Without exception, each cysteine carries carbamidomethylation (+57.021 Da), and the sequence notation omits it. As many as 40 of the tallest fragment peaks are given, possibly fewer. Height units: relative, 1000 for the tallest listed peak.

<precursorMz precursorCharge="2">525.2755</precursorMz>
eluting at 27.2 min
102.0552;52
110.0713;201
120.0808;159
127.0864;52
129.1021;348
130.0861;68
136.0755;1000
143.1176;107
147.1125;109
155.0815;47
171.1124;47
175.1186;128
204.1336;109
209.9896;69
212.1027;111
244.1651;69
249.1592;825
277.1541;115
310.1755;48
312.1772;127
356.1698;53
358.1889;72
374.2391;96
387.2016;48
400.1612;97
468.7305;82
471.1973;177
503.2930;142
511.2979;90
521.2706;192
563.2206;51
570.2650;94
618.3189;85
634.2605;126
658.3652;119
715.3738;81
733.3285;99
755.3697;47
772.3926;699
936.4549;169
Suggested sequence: IYDFHAVGK
ID confidence: firm
Modified residues: none
Elemental formula: C50H72N12O13
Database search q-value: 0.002
Protein: DBH-like monooxygenase protein 2 homolog (LOC116291339, A0A6P8HF57)
Protein positions: 95-103
Specificity: one end was not made by the enzyme
Order not shown by the fragments: A6-V7
Fragment assignments: [(110.0713, "immonium H"), (120.0808, "immonium F"), (129.1021, "y1-H2O"), (130.0861, "y1-NH3"), (136.0755, "immonium Y"), (143.1176, "int(AV-CO)"), (147.1125, "y1"), (171.1124, "int(AV)"), (204.1336, "y2"), (249.1592, "a2"), (277.1541, "b2"), (356.1698, "int(FHA)"), (374.2391, "y4"), (387.2016, "y7²⁺"), (400.1612, "int(DFH)"), (468.7305, "y8²⁺"), (471.1973, "int(DFHA)"), (511.2979, "y5"), (563.2206, "int(YDFH)"), (658.3652, "y6"), (936.4549, "y8")]

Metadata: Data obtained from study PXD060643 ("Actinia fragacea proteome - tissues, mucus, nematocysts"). Source species: Actinia fragacea. Recorded for this sample: extract: SDT buffer protein extract, trypsin digest. Peptides were produced with trypsin as the protease. Tandem mass spectra were obtained on Q Exactive HF.